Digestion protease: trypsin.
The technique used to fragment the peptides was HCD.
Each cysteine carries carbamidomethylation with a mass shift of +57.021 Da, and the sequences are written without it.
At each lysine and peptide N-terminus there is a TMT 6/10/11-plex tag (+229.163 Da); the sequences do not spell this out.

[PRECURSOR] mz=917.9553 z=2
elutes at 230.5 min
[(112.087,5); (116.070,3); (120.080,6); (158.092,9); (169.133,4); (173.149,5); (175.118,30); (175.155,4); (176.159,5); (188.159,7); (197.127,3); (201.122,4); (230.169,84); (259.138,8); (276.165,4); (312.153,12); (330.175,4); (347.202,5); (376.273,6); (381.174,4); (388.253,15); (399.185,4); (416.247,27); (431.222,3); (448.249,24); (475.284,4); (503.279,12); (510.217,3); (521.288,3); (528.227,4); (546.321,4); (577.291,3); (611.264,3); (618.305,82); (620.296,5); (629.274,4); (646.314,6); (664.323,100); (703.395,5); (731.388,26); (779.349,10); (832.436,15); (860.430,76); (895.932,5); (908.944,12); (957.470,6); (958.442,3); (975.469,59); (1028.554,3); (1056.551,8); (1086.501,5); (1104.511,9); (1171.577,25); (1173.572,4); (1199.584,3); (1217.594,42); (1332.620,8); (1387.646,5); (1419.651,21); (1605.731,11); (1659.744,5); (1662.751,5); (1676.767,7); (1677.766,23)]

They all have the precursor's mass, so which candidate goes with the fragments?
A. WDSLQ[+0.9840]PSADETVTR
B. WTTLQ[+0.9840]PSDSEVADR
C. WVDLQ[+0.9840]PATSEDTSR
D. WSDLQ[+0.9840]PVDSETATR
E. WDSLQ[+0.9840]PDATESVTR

D, that is, WSDLQ[+0.9840]PVDSETATR. Matches among the b and y ions: 11 for A, 3 for B, 3 for C, 20 for D and 11 for E.

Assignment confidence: almost certain
Ions assigned: imm R-NH3 = 112.087, y1-NH3 = 158.092, PV-CO internal = 169.133, y1 = 175.118, PV internal = 197.127, whole tag = 230.169, y2-NH3 = 259.138, y2 = 276.165, PVD internal = 312.153, y3-NH3 = 330.175, y3 = 347.202, y7-H2O 2+ = 381.174, a1 = 388.253, PVDS internal = 399.185, b1 = 416.247, y4-NH3 = 431.222, y4 = 448.249, a2 = 475.284, b2 = 503.279, PVDSE internal = 528.227, y5 = 577.291, b3 = 618.305, PVDSET internal = 629.274, y6-H2O = 646.314, y6 = 664.323, a4 = 703.395, b4 = 731.388, y7 = 779.349, a5 = 832.436, b5 = 860.430, parent-H2O 2+ = 908.944, y9-NH3 = 958.442, y9 = 975.469, a7 = 1028.554, b7 = 1056.551, y10-H2O = 1086.501, y10 = 1104.511, b8 = 1171.577, y11-H2O = 1199.584, y11 = 1217.594, y12 = 1332.620, b10 = 1387.646, y13 = 1419.651